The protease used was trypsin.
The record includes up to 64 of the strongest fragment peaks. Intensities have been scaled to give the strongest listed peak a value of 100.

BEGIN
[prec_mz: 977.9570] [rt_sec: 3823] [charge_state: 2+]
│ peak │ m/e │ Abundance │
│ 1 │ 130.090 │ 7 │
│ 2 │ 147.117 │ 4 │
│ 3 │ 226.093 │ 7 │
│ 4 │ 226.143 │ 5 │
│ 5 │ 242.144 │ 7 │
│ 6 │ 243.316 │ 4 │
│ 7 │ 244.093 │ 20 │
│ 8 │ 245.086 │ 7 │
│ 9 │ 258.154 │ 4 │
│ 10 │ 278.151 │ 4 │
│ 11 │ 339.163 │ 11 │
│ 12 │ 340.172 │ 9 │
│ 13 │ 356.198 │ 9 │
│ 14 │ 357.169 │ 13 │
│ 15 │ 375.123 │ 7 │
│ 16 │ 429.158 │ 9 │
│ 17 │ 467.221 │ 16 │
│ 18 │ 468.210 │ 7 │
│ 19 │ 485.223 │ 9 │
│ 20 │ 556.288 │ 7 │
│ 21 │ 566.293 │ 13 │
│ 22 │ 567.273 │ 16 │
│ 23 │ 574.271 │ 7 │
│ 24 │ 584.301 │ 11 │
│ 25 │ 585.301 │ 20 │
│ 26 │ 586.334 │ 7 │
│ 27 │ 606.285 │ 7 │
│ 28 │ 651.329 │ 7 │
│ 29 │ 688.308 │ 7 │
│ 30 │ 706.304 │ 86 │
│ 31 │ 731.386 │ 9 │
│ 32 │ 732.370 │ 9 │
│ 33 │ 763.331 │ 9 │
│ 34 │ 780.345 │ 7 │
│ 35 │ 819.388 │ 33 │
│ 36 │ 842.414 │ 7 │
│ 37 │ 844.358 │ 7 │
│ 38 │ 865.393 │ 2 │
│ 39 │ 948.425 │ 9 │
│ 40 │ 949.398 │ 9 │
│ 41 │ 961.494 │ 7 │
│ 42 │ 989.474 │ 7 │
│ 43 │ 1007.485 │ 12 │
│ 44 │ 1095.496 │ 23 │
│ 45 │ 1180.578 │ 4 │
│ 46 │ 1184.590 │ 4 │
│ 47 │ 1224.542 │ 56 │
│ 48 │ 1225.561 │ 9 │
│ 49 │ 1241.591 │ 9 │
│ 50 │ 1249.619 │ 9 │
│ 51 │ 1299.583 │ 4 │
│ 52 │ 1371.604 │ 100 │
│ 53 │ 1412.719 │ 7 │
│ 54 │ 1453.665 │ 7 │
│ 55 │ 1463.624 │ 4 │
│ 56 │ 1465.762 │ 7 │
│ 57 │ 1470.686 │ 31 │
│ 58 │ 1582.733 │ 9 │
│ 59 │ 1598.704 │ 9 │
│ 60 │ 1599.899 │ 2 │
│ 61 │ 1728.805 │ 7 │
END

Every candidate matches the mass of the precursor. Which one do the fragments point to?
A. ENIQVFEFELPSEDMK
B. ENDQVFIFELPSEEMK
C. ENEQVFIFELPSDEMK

A
Matching the b and y ions to the spectrum gives 13 for A, 2 for B and 8 for C.

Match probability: 0.99
Matched peaks: 244.093 -> b2, 278.151 -> y2, 339.163 -> b3-H2O, 429.158 -> int PSED, 467.221 -> b4-H2O, 468.210 -> b4-NH3, 566.293 -> b5-H2O, 567.273 -> b5-NH3, 584.301 -> b5, 688.308 -> y6-H2O, 706.304 -> y6, 731.386 -> b6, 819.388 -> y7, 842.414 -> b7-H2O, 948.425 -> y8, 989.474 -> b8-H2O, 1007.485 -> b8, 1095.496 -> y9, 1224.542 -> y10, 1249.619 -> b10, 1371.604 -> y11, 1453.665 -> y12-NH3, 1470.686 -> y12